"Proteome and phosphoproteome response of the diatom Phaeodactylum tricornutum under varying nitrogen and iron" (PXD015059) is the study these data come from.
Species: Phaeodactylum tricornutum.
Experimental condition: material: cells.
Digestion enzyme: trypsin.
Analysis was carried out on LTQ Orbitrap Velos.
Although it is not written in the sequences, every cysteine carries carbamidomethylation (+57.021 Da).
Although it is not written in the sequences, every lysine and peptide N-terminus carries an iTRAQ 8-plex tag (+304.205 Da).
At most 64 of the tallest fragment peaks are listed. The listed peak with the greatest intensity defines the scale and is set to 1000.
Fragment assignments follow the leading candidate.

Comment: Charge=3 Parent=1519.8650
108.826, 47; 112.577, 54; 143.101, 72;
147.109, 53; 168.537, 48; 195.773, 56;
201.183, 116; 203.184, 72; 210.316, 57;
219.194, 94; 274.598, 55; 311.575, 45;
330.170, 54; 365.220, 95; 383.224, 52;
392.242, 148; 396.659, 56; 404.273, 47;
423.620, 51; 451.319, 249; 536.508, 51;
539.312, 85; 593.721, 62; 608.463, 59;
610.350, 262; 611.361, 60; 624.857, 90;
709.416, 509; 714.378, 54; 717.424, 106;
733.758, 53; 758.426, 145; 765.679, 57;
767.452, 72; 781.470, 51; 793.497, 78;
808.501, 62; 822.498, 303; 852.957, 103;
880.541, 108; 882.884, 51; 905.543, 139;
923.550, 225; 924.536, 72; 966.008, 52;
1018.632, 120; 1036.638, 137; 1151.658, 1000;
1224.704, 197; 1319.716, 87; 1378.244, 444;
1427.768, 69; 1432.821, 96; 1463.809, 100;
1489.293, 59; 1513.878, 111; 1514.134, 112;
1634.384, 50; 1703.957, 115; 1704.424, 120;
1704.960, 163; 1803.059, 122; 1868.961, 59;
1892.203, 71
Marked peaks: 392.24 b1, 451.32 y1, 539.31 b2, 610.35 b3, 709.42 b4, 793.50 y5, 822.50 b5, 880.54 y6, 905.54 b6-18, 923.55 b6, 1018.63 b7-18, 1036.64 b7, 1151.66 b8, 1224.70 y10, 1378.24 y22(2+), 1427.77 y23(2+), 1432.82 b11, 1703.96 b14, 1704.96 b14 iso1, 1803.06 b15
Match: SFAVLTLDPALTVAVPEGTVISGKNEDGSTVSGTALK
Assignment confidence: probable
Modified residues: only the fixed ones
Molecular formula: C181[13C]21H338N49[15N]3O65
Calculated mass: 4556.5357 Da
Precursor error: +8.2 ppm
Protein: Uncharacterized protein (PTTT1_LOCUS39312, A0A8J9TIT4)
Residues: 37-73
Precursor neutral mass: 4556.573 Da